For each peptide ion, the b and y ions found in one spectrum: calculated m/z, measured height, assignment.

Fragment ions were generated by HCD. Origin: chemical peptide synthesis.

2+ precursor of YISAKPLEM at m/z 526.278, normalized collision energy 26
	150.058|9 y1
	277.155|23 b2
	279.101|1 y2
	364.187|2 b3
	388.205|1 y7²⁺
	444.747|1 y8²⁺
	451.753|1 b8²⁺
	489.238|15 y4
	563.319|1 b5
	617.333|4 y5
	688.370|5 y6
	773.456|3 b7
	775.402|100 y7
	888.486|6 y8
	902.498|8 b8

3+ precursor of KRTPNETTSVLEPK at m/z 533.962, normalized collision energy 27
	147.113|5 y1
	187.108|1 y3²⁺
	244.166|100 y2
	285.203|2 b2
	293.184|1 y5²⁺
	299.177|3 b5²⁺
	336.700|2 y6²⁺
	363.698|19 b6²⁺
	373.208|7 y3
	386.251|1 b3
	387.224|5 y7²⁺
	414.222|35 b7²⁺
	437.748|3 y8²⁺
	464.746|20 b8²⁺
	486.292|22 y4
	502.269|1 y9²⁺
	508.262|12 b9²⁺
	557.796|19 b10²⁺
	585.361|16 y5
	597.347|4 b5
	607.817|3 y11²⁺
	614.338|20 b11²⁺
	658.341|3 y12²⁺
	672.393|46 y6
	678.859|90 b12²⁺
	726.389|9 b6
	727.386|4 b13²⁺
	736.391|7 y13²⁺
	773.440|47 y7
	827.437|5 b7
	874.488|17 y8
	928.485|1 b8
	1003.531|3 y9
	1015.517|1 b9
	1114.585|2 b10

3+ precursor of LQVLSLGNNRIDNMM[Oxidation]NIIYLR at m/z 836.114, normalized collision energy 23
	175.119|4 y1
	242.150|99 b2
	341.218|56 b3
	451.266|4 y3
	454.302|9 b4
	541.334|8 b5
	654.419|4 b6
	784.408|3 y12²⁺
	784.914|3 b14²⁺
	841.429|4 y13²⁺
	898.451|8 y14²⁺
	915.453|3 b16²⁺
	926.961|75 y15²⁺
	983.503|36 y16²⁺
	1027.020|97 y17²⁺
	1083.562|88 y18²⁺
	1133.096|100 y19²⁺
	1183.596|4 y9

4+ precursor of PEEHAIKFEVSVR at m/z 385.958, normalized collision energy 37
	175.119|91 y1
	181.113|3 y3²⁺
	227.103|15 b2
	247.106|16 b4²⁺
	274.187|20 y2
	356.145|11 b3
	361.219|100 y3
	432.751|3 y7²⁺
	460.288|50 y4
	493.204|21 b4
	564.241|40 b5
	589.330|31 y5
	677.325|13 b6
	736.399|31 y6
	864.494|5 y7

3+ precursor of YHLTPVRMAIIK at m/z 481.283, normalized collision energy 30
	147.113|41 y1
	187.144|8 y3²⁺
	260.197|14 y2
	301.130|90 b2
	414.214|15 b3
	464.294|45 y8²⁺
	499.766|5 b8²⁺
	514.818|42 y9²⁺
	535.284|43 b9²⁺
	571.360|100 y10²⁺
	575.359|2 y5
	591.826|31 b10²⁺
	639.889|15 y11²⁺
	648.368|4 b11²⁺
	927.581|23 y8
	1028.629|4 y9
	1069.561|8 b9
	1182.645|9 b10

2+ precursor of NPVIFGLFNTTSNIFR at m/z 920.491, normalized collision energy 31
	175.119|14 y1
	212.103|36 b2
	311.171|74 b3
	322.187|6 y2
	424.255|18 b4
	549.314|4 y4
	628.345|6 b6
	636.346|3 y5
	737.394|5 y6
	838.442|7 y7
	952.485|24 y8
	1099.553|42 y9
	1212.637|16 y10
	1269.659|61 y11
	1416.727|100 y12
	1529.811|50 y13
	1628.880|9 y14

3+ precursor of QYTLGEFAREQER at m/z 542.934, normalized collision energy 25
	175.119|2 y1
	292.129|4 b2
	304.162|1 y2
	359.186|1 y5²⁺
	393.177|1 b3
	394.704|2 y6²⁺
	432.220|1 y3
	468.238|9 y7²⁺
	506.261|1 b4
	532.760|8 y8²⁺
	533.769|1 b9²⁺
	561.263|100 y4
	561.270|100 y9²⁺
	617.812|28 y10²⁺
	668.336|41 y11²⁺
	726.841|1 b12²⁺
	749.868|5 y12²⁺

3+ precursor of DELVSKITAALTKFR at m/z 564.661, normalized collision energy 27
	175.119|2 y1
	225.645|1 y3²⁺
	245.077|77 b2
	276.169|9 y4²⁺
	322.187|8 y2
	332.711|11 y5²⁺
	336.682|1 b6²⁺
	358.161|48 b3
	368.229|11 y6²⁺
	403.748|5 y7²⁺
	443.748|4 b8²⁺
	450.282|12 y3
	454.272|8 y8²⁺
	457.229|12 b4
	479.266|3 b9²⁺
	510.814|10 y9²⁺
	514.785|6 b10²⁺
	544.261|3 b5
	551.330|40 y4
	571.327|2 b11²⁺
	574.861|16 y10²⁺
	618.377|100 y11²⁺
	621.851|2 b12²⁺
	664.414|18 y5
	667.911|97 y12²⁺
	672.356|2 b6
	724.453|67 y13²⁺
	735.451|11 y6
	785.440|3 b7
	806.488|7 y7
	886.488|3 b8
	907.536|8 y8
	957.525|4 b9
	1020.620|4 y9
	1028.562|8 b10
	1141.646|1 b11
	1148.715|1 y10

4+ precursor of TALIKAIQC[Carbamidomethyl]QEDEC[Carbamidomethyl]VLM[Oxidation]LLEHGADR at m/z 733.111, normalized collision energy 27
	173.092|93 b2
	175.119|11 y1
	286.176|44 b3
	342.657|2 y6²⁺
	361.183|2 y3
	399.199|3 y7²⁺
	399.260|14 b4
	418.204|13 y4
	420.271|7 b8²⁺
	455.741|3 y8²⁺
	477.236|3 y12³⁺
	500.286|6 b9²⁺
	527.355|3 b5
	529.258|10 y9²⁺
	555.263|13 y5
	564.316|5 b10²⁺
	585.800|33 y10²⁺
	598.392|11 b6
	628.837|9 b11²⁺
	635.335|22 y11²⁺
	644.293|4 y16³⁺
	684.306|13 y6
	686.350|7 b12²⁺
	697.636|13 y17³⁺
	711.476|27 b7
	715.350|37 y12²⁺
	740.322|10 y18³⁺
	779.871|30 y13²⁺
	797.390|12 y7
	801.696|3 y20³⁺
	830.887|3 b14²⁺
	837.385|69 y14²⁺
	839.535|28 b8
	844.394|31 y21³⁺
	882.089|46 y22³⁺
	901.906|58 y15²⁺
	910.474|11 y8
	919.784|100 y23³⁺
	943.463|13 y24³⁺
	965.935|14 y16²⁺
	999.566|8 b9
	1045.951|20 y17²⁺
	1057.510|5 y9
	1109.980|3 y18²⁺
	1170.594|6 y10
	1202.041|5 y20²⁺